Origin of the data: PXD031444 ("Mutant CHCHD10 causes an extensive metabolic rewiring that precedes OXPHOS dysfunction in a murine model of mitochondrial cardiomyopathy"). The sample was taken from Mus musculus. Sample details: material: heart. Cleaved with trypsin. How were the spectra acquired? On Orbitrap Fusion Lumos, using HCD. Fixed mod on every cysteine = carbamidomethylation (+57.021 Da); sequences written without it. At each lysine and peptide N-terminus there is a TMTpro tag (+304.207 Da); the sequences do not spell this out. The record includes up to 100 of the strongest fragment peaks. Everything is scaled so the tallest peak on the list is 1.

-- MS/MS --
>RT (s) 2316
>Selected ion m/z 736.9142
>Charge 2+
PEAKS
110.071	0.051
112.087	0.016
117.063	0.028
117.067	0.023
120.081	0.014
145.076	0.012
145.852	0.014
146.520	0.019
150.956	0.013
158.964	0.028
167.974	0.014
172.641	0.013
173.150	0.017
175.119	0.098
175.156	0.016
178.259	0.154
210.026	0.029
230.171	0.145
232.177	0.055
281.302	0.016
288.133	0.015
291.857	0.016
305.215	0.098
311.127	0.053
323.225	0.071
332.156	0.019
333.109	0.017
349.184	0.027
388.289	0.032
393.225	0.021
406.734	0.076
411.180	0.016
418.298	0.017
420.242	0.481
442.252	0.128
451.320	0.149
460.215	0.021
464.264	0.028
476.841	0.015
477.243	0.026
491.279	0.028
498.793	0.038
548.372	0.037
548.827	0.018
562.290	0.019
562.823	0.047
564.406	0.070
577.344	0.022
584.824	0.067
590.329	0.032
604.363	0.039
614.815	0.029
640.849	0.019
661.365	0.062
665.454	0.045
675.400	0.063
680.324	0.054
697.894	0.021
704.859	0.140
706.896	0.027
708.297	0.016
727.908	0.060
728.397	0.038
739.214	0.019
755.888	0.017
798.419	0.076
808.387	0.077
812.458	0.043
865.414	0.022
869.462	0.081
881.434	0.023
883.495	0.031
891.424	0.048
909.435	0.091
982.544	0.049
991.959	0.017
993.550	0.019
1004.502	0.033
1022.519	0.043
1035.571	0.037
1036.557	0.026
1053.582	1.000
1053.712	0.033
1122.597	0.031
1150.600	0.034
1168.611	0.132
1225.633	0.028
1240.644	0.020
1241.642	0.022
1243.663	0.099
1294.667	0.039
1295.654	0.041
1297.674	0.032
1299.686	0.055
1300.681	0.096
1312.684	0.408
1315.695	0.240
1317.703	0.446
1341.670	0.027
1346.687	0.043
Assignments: 175.119 -> y1 +R; 349.184 -> y3 +SS; 477.243 -> y4 +Q; 590.329 -> y5 +L; 661.365 -> y6 +A; 798.419 -> y7 +H; 869.462 -> y8 +A; 982.544 -> y9 +L; 1053.582 -> y10 +A; 420.242 -> b1 +N(deam); 491.279 -> b2 +A; 604.363 -> b3 +L; 675.400 -> b4 +A; 812.458 -> b5 +H; 406.734 -> b5^2; 883.495 -> b6 +A; 442.252 -> b6^2; 498.793 -> b7^2 +L; 562.823 -> b8^2 +Q; 332.156 -> y3-17; 460.215 -> y4-17; 1035.571 -> y10-18; 1036.557 -> y10-17; 640.849 -> b10-18^2; 727.908 -> prec-18^2; 728.397 -> prec-17^2; 393.225 -> internal ALAH; 110.071 -> immonium H; 112.087 -> immonium R-17; 305.215 -> whole tag
Leading candidate: N(deam)ALAHALQSSR - almost certain
Formula: C56[13C]7H106N18[15N]2O20; Mass error: +4.8 ppm; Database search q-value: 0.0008; Residues the ladder does not order: none